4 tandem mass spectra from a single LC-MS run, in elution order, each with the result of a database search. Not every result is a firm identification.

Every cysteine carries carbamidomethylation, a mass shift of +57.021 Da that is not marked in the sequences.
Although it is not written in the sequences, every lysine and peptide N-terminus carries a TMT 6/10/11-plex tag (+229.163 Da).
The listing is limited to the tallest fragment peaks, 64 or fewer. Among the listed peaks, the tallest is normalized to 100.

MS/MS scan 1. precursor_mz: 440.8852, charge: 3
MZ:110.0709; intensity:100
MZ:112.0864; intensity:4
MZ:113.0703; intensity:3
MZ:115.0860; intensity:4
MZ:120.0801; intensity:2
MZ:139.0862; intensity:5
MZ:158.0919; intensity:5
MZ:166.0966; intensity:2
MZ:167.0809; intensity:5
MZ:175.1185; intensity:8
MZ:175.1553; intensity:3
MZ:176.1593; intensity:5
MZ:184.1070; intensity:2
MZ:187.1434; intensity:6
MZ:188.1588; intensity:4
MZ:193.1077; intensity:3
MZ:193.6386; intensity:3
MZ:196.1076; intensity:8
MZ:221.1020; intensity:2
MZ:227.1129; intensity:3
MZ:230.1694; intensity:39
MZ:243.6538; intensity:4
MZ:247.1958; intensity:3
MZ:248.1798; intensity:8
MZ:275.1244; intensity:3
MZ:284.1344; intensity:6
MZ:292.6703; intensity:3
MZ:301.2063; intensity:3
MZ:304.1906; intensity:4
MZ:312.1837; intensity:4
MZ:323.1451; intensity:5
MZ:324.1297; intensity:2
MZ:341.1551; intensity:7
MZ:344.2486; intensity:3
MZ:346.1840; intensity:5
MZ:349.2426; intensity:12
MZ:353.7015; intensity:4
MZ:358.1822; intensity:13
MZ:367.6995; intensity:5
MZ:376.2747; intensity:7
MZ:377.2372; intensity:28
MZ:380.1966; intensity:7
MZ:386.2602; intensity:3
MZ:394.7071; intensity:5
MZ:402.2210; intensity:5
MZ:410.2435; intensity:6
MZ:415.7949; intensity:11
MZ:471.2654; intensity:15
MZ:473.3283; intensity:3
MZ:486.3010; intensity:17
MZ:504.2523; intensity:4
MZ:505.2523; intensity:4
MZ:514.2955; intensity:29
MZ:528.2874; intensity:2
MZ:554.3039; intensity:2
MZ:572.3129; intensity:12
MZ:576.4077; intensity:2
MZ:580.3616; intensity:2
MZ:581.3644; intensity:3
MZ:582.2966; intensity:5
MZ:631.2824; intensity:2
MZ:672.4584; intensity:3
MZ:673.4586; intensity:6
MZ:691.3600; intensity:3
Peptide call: FHHTIGGS[Phospho]R - confident
Mods: phosphorylation on S8 | Formula: C52[13C]4H87N17[15N]O17P | Cleavages seen: 3 of 8 | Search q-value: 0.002
Labelled peaks:
MZ:110.0709; intensity:100; annotation:immonium H
MZ:112.0864; intensity:4; annotation:immonium R-NH3
MZ:113.0703; intensity:3; annotation:unknown
MZ:115.0860; intensity:4; annotation:unknown
MZ:120.0801; intensity:2; annotation:immonium F
MZ:139.0862; intensity:5; annotation:unknown
MZ:158.0919; intensity:5; annotation:y1-NH3
MZ:166.0966; intensity:2; annotation:unknown
MZ:167.0809; intensity:5; annotation:unknown
MZ:175.1185; intensity:8; annotation:y1
MZ:175.1553; intensity:3; annotation:unknown
MZ:176.1593; intensity:5; annotation:unknown
MZ:184.1070; intensity:2; annotation:unknown
MZ:187.1434; intensity:6; annotation:unknown
MZ:188.1588; intensity:4; annotation:unknown
MZ:193.1077; intensity:3; annotation:unknown
MZ:193.6386; intensity:3; annotation:unknown
MZ:196.1076; intensity:8; annotation:unknown
MZ:221.1020; intensity:2; annotation:unknown
MZ:227.1129; intensity:3; annotation:unknown
MZ:230.1694; intensity:39; annotation:tag ion
MZ:243.6538; intensity:4; annotation:unknown
MZ:247.1958; intensity:3; annotation:unknown
MZ:248.1798; intensity:8; annotation:unknown
MZ:275.1244; intensity:3; annotation:int. HH
MZ:284.1344; intensity:6; annotation:unknown
MZ:292.6703; intensity:3; annotation:unknown
MZ:301.2063; intensity:3; annotation:unknown
MZ:304.1906; intensity:4; annotation:unknown
MZ:312.1837; intensity:4; annotation:unknown
MZ:323.1451; intensity:5; annotation:unknown
MZ:324.1297; intensity:2; annotation:unknown
MZ:341.1551; intensity:7; annotation:unknown
MZ:344.2486; intensity:3; annotation:unknown
MZ:346.1840; intensity:5; annotation:unknown
MZ:349.2426; intensity:12; annotation:a1
MZ:353.7015; intensity:4; annotation:unknown
MZ:358.1822; intensity:13; annotation:y4-H3PO4
MZ:367.6995; intensity:5; annotation:b4-H2O^2+
MZ:376.2747; intensity:7; annotation:unknown
MZ:377.2372; intensity:28; annotation:b1
MZ:380.1966; intensity:7; annotation:unknown
MZ:386.2602; intensity:3; annotation:unknown
MZ:394.7071; intensity:5; annotation:unknown
MZ:402.2210; intensity:5; annotation:unknown
MZ:410.2435; intensity:6; annotation:unknown
MZ:415.7949; intensity:11; annotation:unknown
MZ:471.2654; intensity:15; annotation:y5-H3PO4
MZ:473.3283; intensity:3; annotation:unknown
MZ:486.3010; intensity:17; annotation:a2
MZ:504.2523; intensity:4; annotation:unknown
MZ:505.2523; intensity:4; annotation:unknown
MZ:514.2955; intensity:29; annotation:b2
MZ:528.2874; intensity:2; annotation:unknown
MZ:554.3039; intensity:2; annotation:unknown
MZ:572.3129; intensity:12; annotation:y6-H3PO4
MZ:576.4077; intensity:2; annotation:unknown
MZ:580.3616; intensity:2; annotation:unknown
MZ:581.3644; intensity:3; annotation:unknown
MZ:582.2966; intensity:5; annotation:unknown
MZ:631.2824; intensity:2; annotation:unknown
MZ:672.4584; intensity:3; annotation:unknown
MZ:673.4586; intensity:6; annotation:unknown
MZ:691.3600; intensity:3; annotation:unknown

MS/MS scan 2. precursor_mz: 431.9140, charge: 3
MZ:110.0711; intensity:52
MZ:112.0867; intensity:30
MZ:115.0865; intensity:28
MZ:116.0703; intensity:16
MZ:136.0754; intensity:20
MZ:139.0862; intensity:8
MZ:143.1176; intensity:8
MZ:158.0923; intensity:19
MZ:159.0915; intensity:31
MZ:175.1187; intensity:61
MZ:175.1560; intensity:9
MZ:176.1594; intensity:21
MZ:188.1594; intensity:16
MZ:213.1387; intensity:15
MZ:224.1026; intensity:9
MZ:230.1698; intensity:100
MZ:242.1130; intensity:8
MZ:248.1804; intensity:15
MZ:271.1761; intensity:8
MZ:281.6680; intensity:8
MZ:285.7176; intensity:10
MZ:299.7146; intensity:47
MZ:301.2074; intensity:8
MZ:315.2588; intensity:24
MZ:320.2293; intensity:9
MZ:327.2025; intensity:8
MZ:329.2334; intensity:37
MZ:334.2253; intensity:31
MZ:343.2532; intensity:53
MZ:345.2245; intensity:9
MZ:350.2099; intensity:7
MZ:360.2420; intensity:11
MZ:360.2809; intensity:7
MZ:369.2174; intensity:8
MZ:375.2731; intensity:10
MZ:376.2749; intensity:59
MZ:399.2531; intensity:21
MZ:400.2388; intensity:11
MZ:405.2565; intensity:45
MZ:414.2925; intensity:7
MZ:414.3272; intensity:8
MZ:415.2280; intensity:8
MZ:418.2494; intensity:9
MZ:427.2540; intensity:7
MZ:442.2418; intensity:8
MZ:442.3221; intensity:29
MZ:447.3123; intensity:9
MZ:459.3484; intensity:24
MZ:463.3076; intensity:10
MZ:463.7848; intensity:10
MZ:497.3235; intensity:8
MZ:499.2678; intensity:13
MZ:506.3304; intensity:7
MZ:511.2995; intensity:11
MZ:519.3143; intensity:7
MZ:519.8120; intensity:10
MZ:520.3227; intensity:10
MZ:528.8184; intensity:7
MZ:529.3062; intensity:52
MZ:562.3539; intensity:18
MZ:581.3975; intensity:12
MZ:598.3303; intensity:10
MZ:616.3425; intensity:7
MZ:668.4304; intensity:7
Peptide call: LVRS[Phospho]PSGLR - confident
Mods: phosphorylation on S4 | Formula: C50[13C]4H98N16[15N]O17P | Cleavages seen: 6 of 8 | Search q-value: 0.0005
Labelled peaks:
MZ:110.0711; intensity:52; annotation:unknown
MZ:112.0867; intensity:30; annotation:immonium R-NH3
MZ:115.0865; intensity:28; annotation:unknown
MZ:116.0703; intensity:16; annotation:unknown
MZ:136.0754; intensity:20; annotation:unknown
MZ:139.0862; intensity:8; annotation:unknown
MZ:143.1176; intensity:8; annotation:unknown
MZ:158.0923; intensity:19; annotation:y1-NH3
MZ:159.0915; intensity:31; annotation:unknown
MZ:175.1187; intensity:61; annotation:y1
MZ:175.1560; intensity:9; annotation:unknown
MZ:176.1594; intensity:21; annotation:unknown
MZ:188.1594; intensity:16; annotation:unknown
MZ:213.1387; intensity:15; annotation:unknown
MZ:224.1026; intensity:9; annotation:int. PSG-H2O
MZ:230.1698; intensity:100; annotation:tag ion
MZ:242.1130; intensity:8; annotation:int. PSG
MZ:248.1804; intensity:15; annotation:unknown
MZ:271.1761; intensity:8; annotation:y2-NH3
MZ:281.6680; intensity:8; annotation:unknown
MZ:285.7176; intensity:10; annotation:unknown
MZ:299.7146; intensity:47; annotation:b3^2+
MZ:301.2074; intensity:8; annotation:unknown
MZ:315.2588; intensity:24; annotation:a1
MZ:320.2293; intensity:9; annotation:unknown
MZ:327.2025; intensity:8; annotation:unknown
MZ:329.2334; intensity:37; annotation:unknown
MZ:334.2253; intensity:31; annotation:b4-H3PO4^2+
MZ:343.2532; intensity:53; annotation:b1
MZ:345.2245; intensity:9; annotation:y3
MZ:350.2099; intensity:7; annotation:unknown
MZ:360.2420; intensity:11; annotation:unknown
MZ:360.2809; intensity:7; annotation:unknown
MZ:369.2174; intensity:8; annotation:unknown
MZ:375.2731; intensity:10; annotation:unknown
MZ:376.2749; intensity:59; annotation:unknown
MZ:399.2531; intensity:21; annotation:p-H3PO4^3+
MZ:400.2388; intensity:11; annotation:unknown
MZ:405.2565; intensity:45; annotation:unknown
MZ:414.2925; intensity:7; annotation:unknown
MZ:414.3272; intensity:8; annotation:a2
MZ:415.2280; intensity:8; annotation:y4-NH3
MZ:418.2494; intensity:9; annotation:unknown
MZ:427.2540; intensity:7; annotation:y8-H3PO4^2+
MZ:442.2418; intensity:8; annotation:unknown
MZ:442.3221; intensity:29; annotation:b2
MZ:447.3123; intensity:9; annotation:unknown
MZ:459.3484; intensity:24; annotation:unknown
MZ:463.3076; intensity:10; annotation:unknown
MZ:463.7848; intensity:10; annotation:unknown
MZ:497.3235; intensity:8; annotation:unknown
MZ:499.2678; intensity:13; annotation:unknown
MZ:506.3304; intensity:7; annotation:unknown
MZ:511.2995; intensity:11; annotation:y5-H2O
MZ:519.3143; intensity:7; annotation:unknown
MZ:519.8120; intensity:10; annotation:unknown
MZ:520.3227; intensity:10; annotation:unknown
MZ:528.8184; intensity:7; annotation:unknown
MZ:529.3062; intensity:52; annotation:y5
MZ:562.3539; intensity:18; annotation:unknown
MZ:581.3975; intensity:12; annotation:b3-NH3
MZ:598.3303; intensity:10; annotation:y6-H3PO4
MZ:616.3425; intensity:7; annotation:unknown
MZ:668.4304; intensity:7; annotation:unknown

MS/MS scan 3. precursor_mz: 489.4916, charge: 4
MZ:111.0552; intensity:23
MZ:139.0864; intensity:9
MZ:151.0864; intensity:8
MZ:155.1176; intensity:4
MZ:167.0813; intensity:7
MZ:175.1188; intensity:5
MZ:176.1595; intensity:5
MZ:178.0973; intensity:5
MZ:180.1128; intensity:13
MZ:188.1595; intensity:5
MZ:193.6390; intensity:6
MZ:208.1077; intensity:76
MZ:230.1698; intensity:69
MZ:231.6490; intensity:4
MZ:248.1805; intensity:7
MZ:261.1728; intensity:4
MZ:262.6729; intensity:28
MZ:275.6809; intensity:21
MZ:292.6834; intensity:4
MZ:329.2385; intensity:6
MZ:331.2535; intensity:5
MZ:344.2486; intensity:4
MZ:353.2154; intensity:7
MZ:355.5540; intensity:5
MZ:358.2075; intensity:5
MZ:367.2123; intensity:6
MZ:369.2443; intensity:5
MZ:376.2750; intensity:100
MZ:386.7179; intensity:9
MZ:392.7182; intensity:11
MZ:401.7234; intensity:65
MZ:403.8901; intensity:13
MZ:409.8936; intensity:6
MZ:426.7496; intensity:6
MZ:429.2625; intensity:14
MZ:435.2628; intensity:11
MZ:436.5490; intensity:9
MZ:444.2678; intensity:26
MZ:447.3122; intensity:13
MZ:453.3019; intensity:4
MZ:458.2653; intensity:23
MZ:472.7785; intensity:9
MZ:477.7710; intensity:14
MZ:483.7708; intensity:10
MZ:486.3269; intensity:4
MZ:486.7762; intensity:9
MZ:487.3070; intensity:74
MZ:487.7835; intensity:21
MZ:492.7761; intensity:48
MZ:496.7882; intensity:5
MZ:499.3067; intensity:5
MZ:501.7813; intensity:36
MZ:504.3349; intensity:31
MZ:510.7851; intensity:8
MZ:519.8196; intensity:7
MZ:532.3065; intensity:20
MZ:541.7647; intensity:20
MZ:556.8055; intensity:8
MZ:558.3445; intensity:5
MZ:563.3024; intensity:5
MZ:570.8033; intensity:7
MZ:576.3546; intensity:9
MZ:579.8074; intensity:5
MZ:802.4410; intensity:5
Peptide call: RYPSS[Phospho]ISSS[Phospho]PQK - doubtful; or RYPS[Phospho]SISSS[Phospho]PQK - doubtful; or RYPSS[Phospho]IS[Phospho]SSPQK - doubtful; or RYPS[Phospho]SIS[Phospho]SSPQK - doubtful
Labelled peaks under the best match:
MZ:111.0552; intensity:23; annotation:unknown
MZ:139.0864; intensity:9; annotation:unknown
MZ:151.0864; intensity:8; annotation:unknown
MZ:155.1176; intensity:4; annotation:unknown
MZ:167.0813; intensity:7; annotation:unknown
MZ:175.1188; intensity:5; annotation:unknown
MZ:176.1595; intensity:5; annotation:unknown
MZ:178.0973; intensity:5; annotation:unknown
MZ:180.1128; intensity:13; annotation:unknown
MZ:188.1595; intensity:5; annotation:unknown
MZ:193.6390; intensity:6; annotation:b1^2+
MZ:208.1077; intensity:76; annotation:unknown
MZ:230.1698; intensity:69; annotation:tag ion
MZ:231.6490; intensity:4; annotation:unknown
MZ:248.1805; intensity:7; annotation:unknown
MZ:261.1728; intensity:4; annotation:unknown
MZ:262.6729; intensity:28; annotation:unknown
MZ:275.6809; intensity:21; annotation:unknown
MZ:292.6834; intensity:4; annotation:y3-NH3^2+
MZ:329.2385; intensity:6; annotation:unknown
MZ:331.2535; intensity:5; annotation:unknown
MZ:344.2486; intensity:4; annotation:unknown
MZ:353.2154; intensity:7; annotation:unknown
MZ:355.5540; intensity:5; annotation:unknown
MZ:358.2075; intensity:5; annotation:b4-H2O^2+
MZ:367.2123; intensity:6; annotation:b4^2+
MZ:369.2443; intensity:5; annotation:unknown
MZ:376.2750; intensity:100; annotation:y1
MZ:386.7179; intensity:9; annotation:unknown
MZ:392.7182; intensity:11; annotation:unknown
MZ:401.7234; intensity:65; annotation:b5-H3PO4^2+
MZ:403.8901; intensity:13; annotation:unknown
MZ:409.8936; intensity:6; annotation:unknown
MZ:426.7496; intensity:6; annotation:unknown
MZ:429.2625; intensity:14; annotation:unknown
MZ:435.2628; intensity:11; annotation:unknown
MZ:436.5490; intensity:9; annotation:unknown
MZ:444.2678; intensity:26; annotation:unknown
MZ:447.3122; intensity:13; annotation:unknown
MZ:453.3019; intensity:4; annotation:unknown
MZ:458.2653; intensity:23; annotation:b6-H3PO4^2+
MZ:472.7785; intensity:9; annotation:unknown
MZ:477.7710; intensity:14; annotation:unknown
MZ:483.7708; intensity:10; annotation:unknown
MZ:486.3269; intensity:4; annotation:y2-H2O
MZ:486.7762; intensity:9; annotation:unknown
MZ:487.3070; intensity:74; annotation:y2-NH3
MZ:487.7835; intensity:21; annotation:unknown
MZ:492.7761; intensity:48; annotation:unknown
MZ:496.7882; intensity:5; annotation:unknown
MZ:499.3067; intensity:5; annotation:unknown
MZ:501.7813; intensity:36; annotation:b7-H3PO4^2+
MZ:504.3349; intensity:31; annotation:y2
MZ:510.7851; intensity:8; annotation:unknown
MZ:519.8196; intensity:7; annotation:unknown
MZ:532.3065; intensity:20; annotation:b2-NH3
MZ:541.7647; intensity:20; annotation:b7-H2O^2+
MZ:556.8055; intensity:8; annotation:unknown
MZ:558.3445; intensity:5; annotation:unknown
MZ:563.3024; intensity:5; annotation:unknown
MZ:570.8033; intensity:7; annotation:unknown
MZ:576.3546; intensity:9; annotation:unknown
MZ:579.8074; intensity:5; annotation:unknown
MZ:802.4410; intensity:5; annotation:b5-H3PO4

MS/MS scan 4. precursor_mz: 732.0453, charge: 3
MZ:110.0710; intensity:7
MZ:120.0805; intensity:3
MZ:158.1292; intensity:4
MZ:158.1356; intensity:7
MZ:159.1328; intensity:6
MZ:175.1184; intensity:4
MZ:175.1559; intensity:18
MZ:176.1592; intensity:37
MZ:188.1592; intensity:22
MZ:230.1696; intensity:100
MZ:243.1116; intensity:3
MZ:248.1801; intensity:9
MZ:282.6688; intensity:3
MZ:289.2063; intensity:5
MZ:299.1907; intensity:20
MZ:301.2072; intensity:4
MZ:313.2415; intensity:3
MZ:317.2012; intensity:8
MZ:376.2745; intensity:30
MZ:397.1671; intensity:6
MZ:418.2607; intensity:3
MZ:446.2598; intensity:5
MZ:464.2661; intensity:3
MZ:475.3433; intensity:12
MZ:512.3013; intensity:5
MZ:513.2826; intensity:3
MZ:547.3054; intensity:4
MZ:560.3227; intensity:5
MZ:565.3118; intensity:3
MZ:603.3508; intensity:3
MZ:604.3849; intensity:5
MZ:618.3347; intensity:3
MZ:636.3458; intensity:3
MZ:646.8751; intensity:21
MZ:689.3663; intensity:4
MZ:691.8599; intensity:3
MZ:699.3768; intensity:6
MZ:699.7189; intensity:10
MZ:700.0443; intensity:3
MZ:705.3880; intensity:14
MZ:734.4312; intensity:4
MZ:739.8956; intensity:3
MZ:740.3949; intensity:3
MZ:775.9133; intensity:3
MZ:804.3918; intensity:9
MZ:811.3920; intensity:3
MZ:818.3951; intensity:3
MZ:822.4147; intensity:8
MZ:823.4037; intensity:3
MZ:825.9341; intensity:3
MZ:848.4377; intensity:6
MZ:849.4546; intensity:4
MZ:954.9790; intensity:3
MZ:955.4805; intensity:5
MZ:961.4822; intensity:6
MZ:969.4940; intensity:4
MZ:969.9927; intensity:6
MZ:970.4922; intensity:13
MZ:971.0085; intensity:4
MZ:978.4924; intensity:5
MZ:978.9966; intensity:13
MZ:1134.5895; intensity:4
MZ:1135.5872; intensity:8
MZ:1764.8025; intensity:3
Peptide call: SFT[Phospho]AADSKDEEVK - tentative; or SFTAADS[Phospho]KDEEVK - doubtful; or S[Phospho]FTAADSKDEEVK - doubtful
Labelled peaks under the best match:
MZ:110.0710; intensity:7; annotation:unknown
MZ:120.0805; intensity:3; annotation:immonium F
MZ:158.1292; intensity:4; annotation:unknown
MZ:158.1356; intensity:7; annotation:unknown
MZ:159.1328; intensity:6; annotation:unknown
MZ:175.1184; intensity:4; annotation:unknown
MZ:175.1559; intensity:18; annotation:unknown
MZ:176.1592; intensity:37; annotation:unknown
MZ:188.1592; intensity:22; annotation:unknown
MZ:230.1696; intensity:100; annotation:tag ion
MZ:243.1116; intensity:3; annotation:unknown
MZ:248.1801; intensity:9; annotation:unknown
MZ:282.6688; intensity:3; annotation:unknown
MZ:289.2063; intensity:5; annotation:a1
MZ:299.1907; intensity:20; annotation:unknown
MZ:301.2072; intensity:4; annotation:unknown
MZ:313.2415; intensity:3; annotation:unknown
MZ:317.2012; intensity:8; annotation:b1
MZ:376.2745; intensity:30; annotation:y1
MZ:397.1671; intensity:6; annotation:unknown
MZ:418.2607; intensity:3; annotation:unknown
MZ:446.2598; intensity:5; annotation:b2-H2O
MZ:464.2661; intensity:3; annotation:b2
MZ:475.3433; intensity:12; annotation:y2
MZ:512.3013; intensity:5; annotation:unknown
MZ:513.2826; intensity:3; annotation:unknown
MZ:547.3054; intensity:4; annotation:b3-H3PO4
MZ:560.3227; intensity:5; annotation:int. DSK
MZ:565.3118; intensity:3; annotation:unknown
MZ:603.3508; intensity:3; annotation:unknown
MZ:604.3849; intensity:5; annotation:y3
MZ:618.3347; intensity:3; annotation:unknown
MZ:636.3458; intensity:3; annotation:unknown
MZ:646.8751; intensity:21; annotation:y7^2+
MZ:689.3663; intensity:4; annotation:int. SKDE
MZ:691.8599; intensity:3; annotation:unknown
MZ:699.3768; intensity:6; annotation:unknown
MZ:699.7189; intensity:10; annotation:unknown
MZ:700.0443; intensity:3; annotation:unknown
MZ:705.3880; intensity:14; annotation:unknown
MZ:734.4312; intensity:4; annotation:unknown
MZ:739.8956; intensity:3; annotation:unknown
MZ:740.3949; intensity:3; annotation:unknown
MZ:775.9133; intensity:3; annotation:unknown
MZ:804.3918; intensity:9; annotation:unknown
MZ:811.3920; intensity:3; annotation:unknown
MZ:818.3951; intensity:3; annotation:unknown
MZ:822.4147; intensity:8; annotation:unknown
MZ:823.4037; intensity:3; annotation:unknown
MZ:825.9341; intensity:3; annotation:unknown
MZ:848.4377; intensity:6; annotation:unknown
MZ:849.4546; intensity:4; annotation:unknown
MZ:954.9790; intensity:3; annotation:unknown
MZ:955.4805; intensity:5; annotation:unknown
MZ:961.4822; intensity:6; annotation:unknown
MZ:969.4940; intensity:4; annotation:unknown
MZ:969.9927; intensity:6; annotation:unknown
MZ:970.4922; intensity:13; annotation:unknown
MZ:971.0085; intensity:4; annotation:unknown
MZ:978.4924; intensity:5; annotation:unknown
MZ:978.9966; intensity:13; annotation:unknown
MZ:1134.5895; intensity:4; annotation:unknown
MZ:1135.5872; intensity:8; annotation:unknown
MZ:1764.8025; intensity:3; annotation:unknown

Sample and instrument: The sample was taken from Homo sapiens. The digesting enzyme was trypsin. MS used: Q Exactive.